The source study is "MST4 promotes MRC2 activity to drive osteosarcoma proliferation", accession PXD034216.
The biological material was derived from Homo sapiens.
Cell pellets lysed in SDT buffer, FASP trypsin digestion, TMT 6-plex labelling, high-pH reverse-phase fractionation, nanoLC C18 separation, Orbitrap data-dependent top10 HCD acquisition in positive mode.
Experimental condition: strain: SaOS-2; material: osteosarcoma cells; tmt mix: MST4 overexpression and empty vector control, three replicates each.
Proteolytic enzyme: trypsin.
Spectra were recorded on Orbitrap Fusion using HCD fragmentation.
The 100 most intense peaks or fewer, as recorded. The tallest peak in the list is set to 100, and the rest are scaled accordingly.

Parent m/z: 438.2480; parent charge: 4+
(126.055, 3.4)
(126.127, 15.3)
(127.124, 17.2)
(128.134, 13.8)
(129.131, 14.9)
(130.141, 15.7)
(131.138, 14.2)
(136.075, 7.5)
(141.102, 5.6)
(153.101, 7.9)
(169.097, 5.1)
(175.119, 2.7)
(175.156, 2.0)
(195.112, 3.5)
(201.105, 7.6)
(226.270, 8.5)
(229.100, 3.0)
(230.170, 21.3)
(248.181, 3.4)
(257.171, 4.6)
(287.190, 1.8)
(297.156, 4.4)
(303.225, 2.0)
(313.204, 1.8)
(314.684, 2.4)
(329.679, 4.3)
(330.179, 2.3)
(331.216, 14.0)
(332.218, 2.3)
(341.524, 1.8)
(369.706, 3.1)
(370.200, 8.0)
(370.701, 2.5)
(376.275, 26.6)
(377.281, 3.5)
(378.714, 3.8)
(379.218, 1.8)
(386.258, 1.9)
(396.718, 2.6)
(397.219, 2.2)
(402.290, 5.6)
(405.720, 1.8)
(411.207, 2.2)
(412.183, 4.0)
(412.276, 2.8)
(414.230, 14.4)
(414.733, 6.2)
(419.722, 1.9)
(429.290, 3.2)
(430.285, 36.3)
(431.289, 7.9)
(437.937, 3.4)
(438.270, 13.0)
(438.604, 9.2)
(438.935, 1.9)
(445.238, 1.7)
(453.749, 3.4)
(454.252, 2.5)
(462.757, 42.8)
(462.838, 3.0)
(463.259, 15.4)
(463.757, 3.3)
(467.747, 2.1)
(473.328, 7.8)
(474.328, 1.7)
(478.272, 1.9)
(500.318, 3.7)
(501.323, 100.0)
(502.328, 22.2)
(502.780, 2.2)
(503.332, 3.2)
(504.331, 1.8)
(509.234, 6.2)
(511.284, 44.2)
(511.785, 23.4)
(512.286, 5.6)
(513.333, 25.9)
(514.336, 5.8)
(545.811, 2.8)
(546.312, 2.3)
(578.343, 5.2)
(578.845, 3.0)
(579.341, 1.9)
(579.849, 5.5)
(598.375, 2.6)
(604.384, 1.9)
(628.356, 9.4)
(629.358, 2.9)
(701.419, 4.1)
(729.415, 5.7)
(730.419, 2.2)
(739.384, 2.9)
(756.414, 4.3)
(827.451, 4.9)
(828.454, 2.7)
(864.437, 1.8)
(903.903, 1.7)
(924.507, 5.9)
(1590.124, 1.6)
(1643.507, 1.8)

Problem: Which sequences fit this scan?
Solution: {"(tmt)-TVAPMPPAQDHK(tmt)": "secure"}

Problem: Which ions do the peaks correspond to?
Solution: y_1 (376.275), y_2 (513.333), y_2^2 (257.171), y_3 (628.356), y_3^2 (314.684), y_4 (756.414), y_4^2 (378.714), y_5 (827.451), y_5^2 (414.230), y_6 (924.507), y_6^2 (462.757), y_7^2 (511.284), b_1 (331.216), b_2 (430.285), b_3 (501.323), b_4 (598.375), b_5 (729.415), y_4-NH3 (739.384), y_4-H2O^2 (369.706), y_4-NH3^2 (370.200), y_5-NH3^2 (405.720), y_6-H2O^2 (453.749), b_2-H2O (412.276), a_1 (303.225), a_2 (402.290), a_3 (473.328), a_5 (701.419), int(AP-CO) (141.102), int(AP) (169.097), int(PP) (195.112), int(PM-CO) (201.105), int(PM) (229.100), int(PAQ) (297.156), int(PAQD) (412.183), int(PPAQD) (509.234), cleaved tag (230.170), tag reporter (126.127), tag reporter (127.124), tag reporter (128.134), tag reporter (129.131), tag reporter (130.141), tag reporter (131.138), b_1+i (332.218), y_4-NH3^2+i (370.701), y_1+i (377.281), y_4^2+i (379.218), y_5^2+i (414.733), b_2+i (431.289), y_6-H2O^2+i (454.252), y_6^2+i (463.259), y_6^2+2i (463.757), a_3+i (474.328), b_3+i (502.328), b_3+2i (503.332), b_3+3i (504.331), y_7^2+i (511.785), y_7^2+2i (512.286), y_2+i (514.336), y_3+i (629.358), b_5+i (730.419), y_5+i (828.454)

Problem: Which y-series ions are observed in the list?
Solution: y1, y2, y3, y4, y5, y6 and y7.

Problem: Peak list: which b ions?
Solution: b1, b2, b3, b4 and b5.

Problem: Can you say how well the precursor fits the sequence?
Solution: Compared with the calculated m/z (438.2485), the error amounts to -1.2 ppm.

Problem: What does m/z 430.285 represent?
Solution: m/z 430.285 represents b_2, namely the first 2 residues (TV), charge 1+.